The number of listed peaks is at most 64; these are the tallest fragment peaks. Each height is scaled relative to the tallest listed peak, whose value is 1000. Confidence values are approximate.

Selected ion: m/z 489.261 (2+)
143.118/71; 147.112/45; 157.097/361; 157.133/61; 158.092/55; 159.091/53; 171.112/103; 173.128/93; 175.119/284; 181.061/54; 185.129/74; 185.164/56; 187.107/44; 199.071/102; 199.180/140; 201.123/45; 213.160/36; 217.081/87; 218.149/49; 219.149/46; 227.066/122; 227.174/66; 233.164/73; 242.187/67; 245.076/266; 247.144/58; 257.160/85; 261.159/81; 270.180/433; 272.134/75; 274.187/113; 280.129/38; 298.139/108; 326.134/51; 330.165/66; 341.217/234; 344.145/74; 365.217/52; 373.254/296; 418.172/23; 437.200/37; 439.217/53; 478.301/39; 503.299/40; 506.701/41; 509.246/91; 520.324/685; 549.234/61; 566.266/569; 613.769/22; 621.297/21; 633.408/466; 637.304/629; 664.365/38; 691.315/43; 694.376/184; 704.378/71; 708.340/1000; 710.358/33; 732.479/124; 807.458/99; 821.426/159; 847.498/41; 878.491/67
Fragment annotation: 175.12 (y1+ +R), 509.25 (y4+ +GYN), 566.27 (y5+ +G), 637.30 (y6+ +A), 708.34 (y7+ +A), 821.43 (y8+ +I), 157.10 (b1+ +(+43.01)-L), 270.18 (b2+ +I), 341.22 (b3+ +A), 158.09 (y1-NH3+), 272.13 (y2-NH3+), 691.32 (y7-NH3+), 242.19 (a2+), 157.13 (internal IA-CO), 185.13 (internal IA)
Candidate sequences:
#1 (+43.01)-LIAAGGYNR	90%
Mods: carbamylation on the N-terminus
Formula: C42H68N14O13
Matched intensity: 47%
Cleavages seen: 6 of 8
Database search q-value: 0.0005
Order not fixed by the main ion series: G6-N8

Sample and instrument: Sample: Rattus norvegicus. Sample conditions: material: beta cell line (insulinoma cells); extract: anti-FLAG co-immunoprecipitate, on-bead tryptic digest. The proteins had been digested by trypsin. The instrument was Q Exactive, and the fragmentation method was HCD.